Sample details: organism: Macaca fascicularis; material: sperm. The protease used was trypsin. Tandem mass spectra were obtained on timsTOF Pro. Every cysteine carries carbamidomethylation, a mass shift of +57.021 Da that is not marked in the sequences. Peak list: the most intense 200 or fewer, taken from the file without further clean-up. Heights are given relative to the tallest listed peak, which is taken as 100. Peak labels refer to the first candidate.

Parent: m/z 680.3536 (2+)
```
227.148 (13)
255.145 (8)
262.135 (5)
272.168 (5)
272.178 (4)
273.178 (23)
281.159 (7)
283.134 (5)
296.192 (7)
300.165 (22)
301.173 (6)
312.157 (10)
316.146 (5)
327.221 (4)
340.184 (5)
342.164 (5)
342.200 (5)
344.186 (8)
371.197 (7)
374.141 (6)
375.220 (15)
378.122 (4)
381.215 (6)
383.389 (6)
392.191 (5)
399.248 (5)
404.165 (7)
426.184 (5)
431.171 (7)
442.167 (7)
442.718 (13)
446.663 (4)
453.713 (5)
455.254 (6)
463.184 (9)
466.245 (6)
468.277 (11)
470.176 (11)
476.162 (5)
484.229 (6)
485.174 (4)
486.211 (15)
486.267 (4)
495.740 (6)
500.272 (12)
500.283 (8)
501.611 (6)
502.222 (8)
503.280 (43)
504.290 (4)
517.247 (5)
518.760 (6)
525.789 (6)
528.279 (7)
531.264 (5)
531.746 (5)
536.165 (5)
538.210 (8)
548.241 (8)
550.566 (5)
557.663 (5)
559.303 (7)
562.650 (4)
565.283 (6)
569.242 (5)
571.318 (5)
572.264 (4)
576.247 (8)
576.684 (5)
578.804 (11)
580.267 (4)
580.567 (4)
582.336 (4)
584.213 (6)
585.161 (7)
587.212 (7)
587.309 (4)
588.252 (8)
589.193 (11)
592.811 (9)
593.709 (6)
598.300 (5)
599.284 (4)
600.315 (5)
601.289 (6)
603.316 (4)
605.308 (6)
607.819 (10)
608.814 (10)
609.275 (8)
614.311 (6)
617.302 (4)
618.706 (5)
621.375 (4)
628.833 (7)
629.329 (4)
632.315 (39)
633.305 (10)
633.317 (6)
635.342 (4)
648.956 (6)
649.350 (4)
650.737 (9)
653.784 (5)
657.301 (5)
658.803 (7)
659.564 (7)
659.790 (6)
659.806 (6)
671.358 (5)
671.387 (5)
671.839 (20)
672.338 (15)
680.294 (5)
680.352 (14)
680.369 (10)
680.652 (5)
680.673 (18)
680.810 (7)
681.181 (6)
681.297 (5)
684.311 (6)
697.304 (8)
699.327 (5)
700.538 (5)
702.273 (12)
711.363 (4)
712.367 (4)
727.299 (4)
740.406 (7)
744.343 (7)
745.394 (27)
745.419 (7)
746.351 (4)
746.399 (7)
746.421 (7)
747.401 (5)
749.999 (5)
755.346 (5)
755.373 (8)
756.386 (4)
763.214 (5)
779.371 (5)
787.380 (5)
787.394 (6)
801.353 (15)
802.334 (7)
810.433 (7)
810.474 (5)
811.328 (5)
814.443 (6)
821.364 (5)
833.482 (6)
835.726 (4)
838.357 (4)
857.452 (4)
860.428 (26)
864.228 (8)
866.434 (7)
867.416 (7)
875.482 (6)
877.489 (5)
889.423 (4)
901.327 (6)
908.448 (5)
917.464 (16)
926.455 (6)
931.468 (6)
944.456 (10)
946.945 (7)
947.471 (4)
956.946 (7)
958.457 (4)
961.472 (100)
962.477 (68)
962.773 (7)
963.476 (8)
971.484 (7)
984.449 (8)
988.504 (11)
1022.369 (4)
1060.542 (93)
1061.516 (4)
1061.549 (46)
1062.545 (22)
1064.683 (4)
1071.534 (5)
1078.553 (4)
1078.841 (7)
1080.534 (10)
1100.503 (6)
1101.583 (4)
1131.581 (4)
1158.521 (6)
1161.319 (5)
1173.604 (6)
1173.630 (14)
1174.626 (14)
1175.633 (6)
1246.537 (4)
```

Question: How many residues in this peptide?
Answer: A total of 12 residues.

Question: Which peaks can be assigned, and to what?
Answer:
- y3 +DLK, 375.220
- y5 +GA, 503.280
- y6 +E, 632.315
- y7 +I, 745.394
- y8 +D, 860.428
- y9 +T, 961.472
- y10 +V, 1060.542
- y11 +L, 1173.630
- y11(2+), 587.309
- b2 +WL, 300.165
- b4 +VT, 500.283
- b10, 1100.503
- y6-18, 614.311
- y9-17, 944.456
- y11-17(2+), 578.804
- a2, 272.178
- precursor-18(2+), 671.358
- precursor-17(2+), 671.839
- precursor(2+), 680.352
- internal VTD, 316.146
- y6 iso1, 633.317
- precursor-17(2+) iso1, 672.338
- y7 iso1, 746.399
- y7 iso2, 747.401
- y9 iso1, 962.477
- y9 iso2, 963.476
- y10 iso1, 1061.549
- y10 iso2, 1062.545
- y11 iso1, 1174.626
- y11 iso2, 1175.633

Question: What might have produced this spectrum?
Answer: {"WLVTDIEGADLK": 0.99}

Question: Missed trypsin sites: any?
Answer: Missed cleavages: none.

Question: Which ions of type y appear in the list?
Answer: y3, y5, y6, y7, y8, y9, y10 and y11.

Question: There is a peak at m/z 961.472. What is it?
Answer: It is y9 at m/z 961.472: the last 9 residues (TDIEGADLK), charge 1+.